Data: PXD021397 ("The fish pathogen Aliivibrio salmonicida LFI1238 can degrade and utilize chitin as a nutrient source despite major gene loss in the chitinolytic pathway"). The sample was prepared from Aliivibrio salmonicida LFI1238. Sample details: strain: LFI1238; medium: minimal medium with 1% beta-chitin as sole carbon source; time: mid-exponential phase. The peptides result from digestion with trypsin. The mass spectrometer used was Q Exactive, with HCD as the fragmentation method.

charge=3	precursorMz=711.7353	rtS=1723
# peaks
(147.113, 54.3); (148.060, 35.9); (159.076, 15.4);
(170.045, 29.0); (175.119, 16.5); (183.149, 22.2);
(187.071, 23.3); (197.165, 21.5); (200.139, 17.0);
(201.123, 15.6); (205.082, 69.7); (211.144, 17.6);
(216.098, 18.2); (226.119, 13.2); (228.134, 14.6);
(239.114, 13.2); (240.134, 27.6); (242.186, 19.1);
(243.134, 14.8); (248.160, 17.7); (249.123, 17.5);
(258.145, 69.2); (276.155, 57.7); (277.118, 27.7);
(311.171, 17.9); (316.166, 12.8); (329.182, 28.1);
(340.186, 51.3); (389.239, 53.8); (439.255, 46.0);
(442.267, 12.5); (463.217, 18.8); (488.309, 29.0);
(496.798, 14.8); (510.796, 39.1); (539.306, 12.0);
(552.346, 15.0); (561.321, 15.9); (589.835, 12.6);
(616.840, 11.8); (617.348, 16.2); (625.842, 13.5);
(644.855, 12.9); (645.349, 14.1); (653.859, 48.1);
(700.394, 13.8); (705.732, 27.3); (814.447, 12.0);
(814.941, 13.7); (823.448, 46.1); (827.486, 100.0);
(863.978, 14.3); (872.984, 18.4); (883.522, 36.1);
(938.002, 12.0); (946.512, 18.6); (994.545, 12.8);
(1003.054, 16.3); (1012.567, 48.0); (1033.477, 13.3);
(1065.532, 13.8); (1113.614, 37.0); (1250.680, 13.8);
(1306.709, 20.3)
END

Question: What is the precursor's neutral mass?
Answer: A neutral mass of 2132.184 Da follows from (m/z − 1.00728) × 3.

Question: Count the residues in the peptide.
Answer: The peptide is 19 residues long.

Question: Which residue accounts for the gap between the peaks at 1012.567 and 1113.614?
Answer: gap=101.047; residue=threonine (T); residue mass=101.048

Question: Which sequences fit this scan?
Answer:
1. KLNTLLAEHTGQPLEVIEK | 99%

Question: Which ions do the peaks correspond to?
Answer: 147.113 is y1; 159.076 is internal TG; 183.149 is internal PL-CO; 200.139 is internal LN-CO; 211.144 is internal PL; 216.098 is internal NT; 226.119 is internal QP; 228.134 is internal LN; 239.114 is internal HT; 242.186 is b2; 243.134 is internal LE; 258.145 is y2-H2O; 276.155 is y2; 311.171 is internal LNT-H2O; 329.182 is internal LNT; 340.186 is internal PLE; 389.239 is y3; 439.255 is internal PLEV; 442.267 is b8(2+); 488.309 is y4; 510.796 is b9(2+); 552.346 is b5-H2O; 561.321 is b10(2+); 589.835 is b11(2+); 616.840 is y11-H2O(2+); 617.348 is y5; 625.842 is y11(2+); 644.855 is b12-H2O(2+); 645.349 is b12-NH3(2+); 653.859 is b12(2+); 705.732 is precursor-H2O(3+); 814.447 is b15-H2O(2+); 814.941 is b15-NH3(2+); 823.448 is b15(2+); 827.486 is y7; 863.978 is b16-H2O(2+); 872.984 is b16(2+); 883.522 is b8; 938.002 is y17-NH3(2+); 946.512 is y17(2+); 1003.054 is y18(2+); 1012.567 is y9; 1113.614 is y10; 1250.680 is y11; 1306.709 is b12

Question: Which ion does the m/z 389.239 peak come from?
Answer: m/z 389.239 is assigned as y3, that is, the last 3 residues (IEK), charge 1+.

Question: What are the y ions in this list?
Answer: y1, y2, y3, y4, y5, y7, y9, y10, y11, y17 and y18.